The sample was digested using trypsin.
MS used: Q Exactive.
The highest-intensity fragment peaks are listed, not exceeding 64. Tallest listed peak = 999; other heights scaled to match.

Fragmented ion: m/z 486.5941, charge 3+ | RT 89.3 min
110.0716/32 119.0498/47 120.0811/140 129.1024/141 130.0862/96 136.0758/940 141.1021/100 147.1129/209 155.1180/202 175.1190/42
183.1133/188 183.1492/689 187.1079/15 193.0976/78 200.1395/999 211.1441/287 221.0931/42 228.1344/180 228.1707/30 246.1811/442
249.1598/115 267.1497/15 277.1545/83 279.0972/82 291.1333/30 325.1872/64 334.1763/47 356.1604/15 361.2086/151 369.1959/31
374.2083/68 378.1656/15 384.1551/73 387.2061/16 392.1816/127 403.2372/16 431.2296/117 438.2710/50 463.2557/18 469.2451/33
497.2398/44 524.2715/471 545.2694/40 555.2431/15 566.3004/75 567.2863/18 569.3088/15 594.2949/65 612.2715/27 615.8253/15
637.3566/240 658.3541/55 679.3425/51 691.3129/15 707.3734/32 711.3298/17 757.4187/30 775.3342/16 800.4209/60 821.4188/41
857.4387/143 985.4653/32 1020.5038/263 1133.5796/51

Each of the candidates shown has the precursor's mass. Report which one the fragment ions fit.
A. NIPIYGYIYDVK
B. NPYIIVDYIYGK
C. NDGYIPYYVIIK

Which one? A, NIPIYGYIYDVK. How many b and y ions match? 15 for A, 2 for B and 1 for C.

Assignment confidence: 0.99
Ion assignments:
129.10: y1-H2O+
130.09: y1-NH3+
136.08: immonium Y
147.11: y1+
183.15: int(IP-CO)
193.10: int(YG-CO)
200.14: a2+
211.14: int(IP)
221.09: int(YG)
228.13: b2+
228.17: y2-H2O+
246.18: y2+
249.16: int(IY-CO)
277.15: int(IY)
279.10: int(YD)
325.19: b3+
334.18: int(IYG)
361.21: y3+
374.21: int(PIY)
378.17: int(YDV)
384.16: int(YGY)
392.18: int(IYD)
431.23: int(PIYG)
438.27: b4+
497.24: int(IYGY)
524.27: y4+
555.24: int(YIYD)
594.29: int(PIYGY)
615.83: y10++
637.36: y5+
658.35: b6+
707.37: int(PIYGYI)
800.42: y6+
821.42: b7+
857.44: y7+
1020.50: y8+
1133.58: y9+